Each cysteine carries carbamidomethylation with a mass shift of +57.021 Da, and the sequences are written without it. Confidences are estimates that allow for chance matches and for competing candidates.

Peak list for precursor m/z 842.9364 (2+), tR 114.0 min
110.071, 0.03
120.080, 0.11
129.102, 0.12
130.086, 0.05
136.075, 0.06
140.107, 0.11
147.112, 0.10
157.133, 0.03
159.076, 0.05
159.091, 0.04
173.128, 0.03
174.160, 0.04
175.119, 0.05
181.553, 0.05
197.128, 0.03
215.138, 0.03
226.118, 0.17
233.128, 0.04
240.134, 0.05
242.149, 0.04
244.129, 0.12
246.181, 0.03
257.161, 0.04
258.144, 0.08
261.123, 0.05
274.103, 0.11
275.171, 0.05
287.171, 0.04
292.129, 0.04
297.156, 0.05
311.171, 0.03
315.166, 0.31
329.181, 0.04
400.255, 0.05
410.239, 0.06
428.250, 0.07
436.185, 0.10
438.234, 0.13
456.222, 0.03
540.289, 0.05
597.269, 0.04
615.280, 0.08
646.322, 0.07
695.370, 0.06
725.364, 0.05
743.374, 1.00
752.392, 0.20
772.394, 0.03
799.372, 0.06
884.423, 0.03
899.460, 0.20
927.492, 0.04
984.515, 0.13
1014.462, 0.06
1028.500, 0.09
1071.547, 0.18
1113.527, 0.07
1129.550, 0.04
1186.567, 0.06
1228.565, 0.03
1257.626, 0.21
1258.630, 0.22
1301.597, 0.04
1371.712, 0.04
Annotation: y1 +K = 147.112, y3 +CE = 436.185, y5 +PI = 646.322, y6 +P = 743.374, y7 +K[Propionyl] = 927.492, y8 +G = 984.515, y9 +S = 1071.547, y10 +W = 1257.626, b3 +GSV = 244.129, b4 +A = 315.166, b5 +I = 428.250, y1-H2O = 129.102, y1-NH3 = 130.086, y2-H2O = 258.144, y6-H2O = 725.364, b3-H2O = 226.118, b4-H2O = 297.156, b5-H2O = 410.239, a4 = 287.171, a5 = 400.255, int(GK[Propionyl]) = 242.149, int(SGK[Propionyl]-H2O) = 311.171, int(SGK[Propionyl]) = 329.181, int(PPICE) = 597.269, Imm-W = 159.091, y10 isotope = 1258.630
Ranking:
1) GSVAIWSGK[Propionyl]PPICEK | 90%
Calculated monoisotopic mass: 1683.8654 Da
Share of listed intensity explained: 60%
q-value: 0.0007
Protein match: Membrane cofactor protein (CD46, P15529)
Location: 145-159
Taxon: Homo sapiens

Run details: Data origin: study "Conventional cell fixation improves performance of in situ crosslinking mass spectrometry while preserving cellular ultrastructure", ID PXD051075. The study's record names Escherichia coli and Homo sapiens. The sample: strain: A549; material: cells; treatment: 4% formaldehyde fixation; dose: 1 mM labeling reagent; time: 30 min labeling; medium: Ham's F-12K with 10% FBS. Digestion: trypsin. Instrument = Orbitrap Eclipse; fragmentation = HCD.